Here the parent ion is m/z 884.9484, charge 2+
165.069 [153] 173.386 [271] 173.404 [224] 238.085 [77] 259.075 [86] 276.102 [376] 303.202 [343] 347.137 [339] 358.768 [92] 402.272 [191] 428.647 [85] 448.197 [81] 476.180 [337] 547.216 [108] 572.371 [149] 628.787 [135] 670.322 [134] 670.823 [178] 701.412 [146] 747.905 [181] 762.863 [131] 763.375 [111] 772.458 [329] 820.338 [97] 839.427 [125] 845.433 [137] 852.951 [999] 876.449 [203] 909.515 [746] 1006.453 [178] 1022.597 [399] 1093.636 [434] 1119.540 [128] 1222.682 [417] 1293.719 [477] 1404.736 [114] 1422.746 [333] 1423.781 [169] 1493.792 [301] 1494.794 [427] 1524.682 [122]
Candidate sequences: {"M(ox)QAEAEALHAEGIVGVK": 0.99}
Modifications: oxidation on M1
Molecular formula: C75H125N21O26S
Monoisotopic mass: 1767.8825 Da
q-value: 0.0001
Protein: Heavy metal-binding domain-containing protein (FEAC_28580, A0A0D8FQK1)
Protein positions: 216-232
Order not fixed by the main ion series: M1-Q2, G12-I13, G15-K17
Ions assigned: b2-NH3 at 259.08, b2 at 276.10, y3 at 303.20, b3 at 347.14, y4 at 402.27, b4 at 476.18, b5 at 547.22, y6 at 572.37, y7 at 701.41, y8 at 772.46, parent-CH4SO^2+ at 852.95, parent-NH3^2+ at 876.45, y9 at 909.52, y10 at 1022.60, y11 at 1093.64, y12 at 1222.68, y13 at 1293.72, y14-H2O at 1404.74, y14 at 1422.75, y15 at 1493.79, y15 13C at 1494.79

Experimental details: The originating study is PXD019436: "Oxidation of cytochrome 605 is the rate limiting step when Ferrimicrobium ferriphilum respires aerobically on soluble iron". This sample is of Ferrimicrobium acidiphilum DSM 19497 origin. Sample details: run type: fraction series; strain: DSM 19497; material: cells; fraction: basic reverse phase fraction 05. Enzyme used for proteolysis: trypsin. Instrument and fragmentation method: Orbitrap Fusion, HCD.